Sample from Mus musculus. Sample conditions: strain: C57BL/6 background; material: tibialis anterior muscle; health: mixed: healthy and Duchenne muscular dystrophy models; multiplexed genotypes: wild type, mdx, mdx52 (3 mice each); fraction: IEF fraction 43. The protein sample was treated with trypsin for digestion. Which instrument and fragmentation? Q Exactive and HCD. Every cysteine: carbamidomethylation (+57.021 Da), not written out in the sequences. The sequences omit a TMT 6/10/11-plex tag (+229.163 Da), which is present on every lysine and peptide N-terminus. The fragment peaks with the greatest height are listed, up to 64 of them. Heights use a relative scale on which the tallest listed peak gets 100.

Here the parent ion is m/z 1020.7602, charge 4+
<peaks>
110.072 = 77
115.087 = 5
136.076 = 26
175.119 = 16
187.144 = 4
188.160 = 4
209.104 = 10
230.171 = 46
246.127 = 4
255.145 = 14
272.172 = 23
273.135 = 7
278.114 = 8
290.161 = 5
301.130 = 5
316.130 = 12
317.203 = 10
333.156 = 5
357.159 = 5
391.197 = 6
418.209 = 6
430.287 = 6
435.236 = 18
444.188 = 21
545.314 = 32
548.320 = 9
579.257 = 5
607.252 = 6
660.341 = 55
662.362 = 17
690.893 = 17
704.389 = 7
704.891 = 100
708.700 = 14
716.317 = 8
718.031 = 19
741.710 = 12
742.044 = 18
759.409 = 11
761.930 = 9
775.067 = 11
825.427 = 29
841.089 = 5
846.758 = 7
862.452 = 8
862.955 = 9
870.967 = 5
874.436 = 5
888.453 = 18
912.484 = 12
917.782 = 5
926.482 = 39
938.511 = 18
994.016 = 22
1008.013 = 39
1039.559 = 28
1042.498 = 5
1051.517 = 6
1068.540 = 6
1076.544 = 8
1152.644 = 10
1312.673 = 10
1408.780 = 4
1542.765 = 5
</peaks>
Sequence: SLDDVEYKPW(+31.99)QYHAVTDTECLTLYNIYPR
Assignment confidence: 85%
Modified residues: dioxidation on W10; Molecular formula: C179[13C]8H277N41[15N]2O57S; Calculated monoisotopic mass: 4079.0028 Da; Precursor mass error: +2.2 ppm; Bond coverage: 24 of 28; Protein match: Laminin subunit alpha-2 (Lama2, Q60675); Protein's organism: Mus musculus; Order not shown by the fragments: P9-W10, V15-D17, T18-E19
Interpreted peaks: 110.07 = imm H, 136.08 = imm Y, 175.12 = y1, 209.10 = internal HA, 230.17 = whole tag, 255.15 = y2-17, 272.17 = y2, 273.14 = internal YH-28, 278.11 = internal YN, 301.13 = internal YH, 316.13 = internal PW(+31.99), 317.20 = b1, 391.20 = internal LYN, 418.21 = y3-17, 430.29 = b2, 435.24 = y3, 444.19 = internal PW(+31.99)Q, 545.31 = b3, 548.32 = y4, 607.25 = internal PW(+31.99)QY, 660.34 = b4, 662.36 = y5, 704.89 = b8^2, 718.03 = b13^3, 741.71 = b14^3, 742.04 = b14^3+i, 759.41 = b5, 825.43 = y6, 846.76 = b17^3, 862.45 = b10^2, 862.96 = b10^2+i, 888.45 = b6, 926.48 = b11^2, 938.51 = y7, 1008.01 = b12^2, 1039.56 = y8, 1051.52 = b7, 1076.54 = b13^2, 1152.64 = y9, 1312.67 = y10, 1408.78 = b8, 1542.77 = y12